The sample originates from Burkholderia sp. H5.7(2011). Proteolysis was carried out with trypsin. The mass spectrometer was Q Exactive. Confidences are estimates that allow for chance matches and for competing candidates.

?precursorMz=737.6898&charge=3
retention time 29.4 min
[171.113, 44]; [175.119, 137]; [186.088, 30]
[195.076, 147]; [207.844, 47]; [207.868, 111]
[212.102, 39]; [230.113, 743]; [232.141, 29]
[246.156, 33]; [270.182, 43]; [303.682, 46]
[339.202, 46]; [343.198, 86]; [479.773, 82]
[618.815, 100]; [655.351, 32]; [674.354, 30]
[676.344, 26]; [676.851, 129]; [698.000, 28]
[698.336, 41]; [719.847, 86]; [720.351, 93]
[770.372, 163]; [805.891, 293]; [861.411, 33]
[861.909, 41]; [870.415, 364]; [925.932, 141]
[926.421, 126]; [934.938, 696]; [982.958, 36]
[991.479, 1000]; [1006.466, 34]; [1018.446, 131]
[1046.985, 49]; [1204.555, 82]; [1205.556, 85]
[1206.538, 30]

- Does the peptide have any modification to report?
  The answer is no.

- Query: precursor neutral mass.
  The m/z less the proton mass (1.00728), all multiplied by 3, is 2210.048 Da.

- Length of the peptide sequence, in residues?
  Number of residues: 18.

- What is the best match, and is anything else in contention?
  TQIEEATSDYDREKLQER
Confidence: 0.99

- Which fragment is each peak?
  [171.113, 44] unassigned; [175.119, 137] y1; [186.088, 30] unassigned
[195.076, 147] unassigned; [207.844, 47] unassigned; [207.868, 111] unassigned
[212.102, 39] b2-18; [230.113, 743] b2; [232.141, 29] unassigned
[246.156, 33] unassigned; [270.182, 43] unassigned; [303.682, 46] unassigned
[339.202, 46] unassigned; [343.198, 86] b3; [479.773, 82] y7^2+
[618.815, 100] y9^2+; [655.351, 32] unassigned; [674.354, 30] unassigned
[676.344, 26] y10^2+; [676.851, 129] unassigned; [698.000, 28] unassigned
[698.336, 41] unassigned; [719.847, 86] y11^2+; [720.351, 93] y11^2+ isotope
[770.372, 163] y12^2+; [805.891, 293] y13^2+; [861.411, 33] y14-18^2+
[861.909, 41] y14-17^2+; [870.415, 364] y14^2+; [925.932, 141] y15-18^2+
[926.421, 126] y15-17^2+; [934.938, 696] y15^2+; [982.958, 36] y16-17^2+
[991.479, 1000] y16^2+; [1006.466, 34] unassigned; [1018.446, 131] unassigned
[1046.985, 49] y17-17^2+; [1204.555, 82] unassigned; [1205.556, 85] unassigned
[1206.538, 30] unassigned

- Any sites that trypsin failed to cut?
  The count is 2, after R12 and K14.

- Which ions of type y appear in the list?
  y1, y7, y9, y10, y11, y12, y13, y14, y15 and y16.

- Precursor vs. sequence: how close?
  We calculate m/z 737.6890, so the error is +1.1 ppm.

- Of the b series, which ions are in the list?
  b2 and b3.